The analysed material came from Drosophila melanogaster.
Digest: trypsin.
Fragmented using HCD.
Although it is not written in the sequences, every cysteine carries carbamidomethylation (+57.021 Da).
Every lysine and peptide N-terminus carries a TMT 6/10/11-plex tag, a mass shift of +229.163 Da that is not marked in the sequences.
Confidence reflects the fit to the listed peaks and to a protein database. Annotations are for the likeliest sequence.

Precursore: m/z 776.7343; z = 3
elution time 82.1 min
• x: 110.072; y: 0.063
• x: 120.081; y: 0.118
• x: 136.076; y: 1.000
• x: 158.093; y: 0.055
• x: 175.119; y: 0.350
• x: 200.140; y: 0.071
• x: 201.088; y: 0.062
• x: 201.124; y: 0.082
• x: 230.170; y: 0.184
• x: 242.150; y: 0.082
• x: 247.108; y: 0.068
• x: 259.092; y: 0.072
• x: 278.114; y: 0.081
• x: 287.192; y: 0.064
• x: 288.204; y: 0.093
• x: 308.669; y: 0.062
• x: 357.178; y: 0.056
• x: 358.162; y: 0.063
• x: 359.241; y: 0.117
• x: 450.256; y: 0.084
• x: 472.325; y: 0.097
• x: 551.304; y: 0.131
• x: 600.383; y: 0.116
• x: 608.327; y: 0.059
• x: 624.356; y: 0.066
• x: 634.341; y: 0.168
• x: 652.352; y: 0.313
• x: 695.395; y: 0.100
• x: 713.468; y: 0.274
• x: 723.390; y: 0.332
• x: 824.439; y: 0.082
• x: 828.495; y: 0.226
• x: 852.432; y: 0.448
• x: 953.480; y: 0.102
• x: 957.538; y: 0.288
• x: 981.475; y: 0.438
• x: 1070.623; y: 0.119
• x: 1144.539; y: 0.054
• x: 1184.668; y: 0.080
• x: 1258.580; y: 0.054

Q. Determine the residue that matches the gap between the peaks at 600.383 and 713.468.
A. The gap equals 113.085 and corresponds to leucine or isoleucine (L/I), which has a residue mass of 113.084.

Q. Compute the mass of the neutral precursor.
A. Mass (neutral) 2327.181 Da, computed as (m/z − 1.00728) × 3.

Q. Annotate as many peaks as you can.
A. 175.119 (y1 +R), 288.204 (y2 +L), 359.241 (y3 +A), 472.325 (y4 +I), 600.383 (y5 +Q), 713.468 (y6 +L), 828.495 (y7 +D), 957.538 (y8 +E), 1070.623 (y9 +L), 1184.668 (y10 +N), 287.192 (b1 +G), 450.256 (b2 +Y), 551.304 (b3 +T), 652.352 (b4 +T), 723.390 (b5 +A), 852.432 (b6 +E), 981.475 (b7 +E), 1144.539 (b8 +Y), 1258.580 (b9 +N), 158.093 (y1-NH3), 634.341 (b4-H2O), 624.356 (a4), 695.395 (a5), 824.439 (a6), 953.480 (a7), 201.088 (int AE), 242.150 (int LQ), 259.092 (int EE), 278.114 (int YN), 357.178 (int NLE), 358.162 (int LED), 136.076 (immonium Y), 230.170 (whole tag)

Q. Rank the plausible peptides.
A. GYTTAEEYNLEDLQIALR
Confidence: very high, 99%

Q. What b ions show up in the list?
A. b1, b2, b3, b4, b5, b6, b7, b8 and b9.

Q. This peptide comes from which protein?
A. GM02445p (Dmel\CG11679, Q9VXQ8), residues 103 to 120.

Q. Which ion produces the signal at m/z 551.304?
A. The ion b3 gives the peak at m/z 551.304; it corresponds to the first 3 residues (GYT), charge 1+.

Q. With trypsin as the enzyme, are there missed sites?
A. Zero.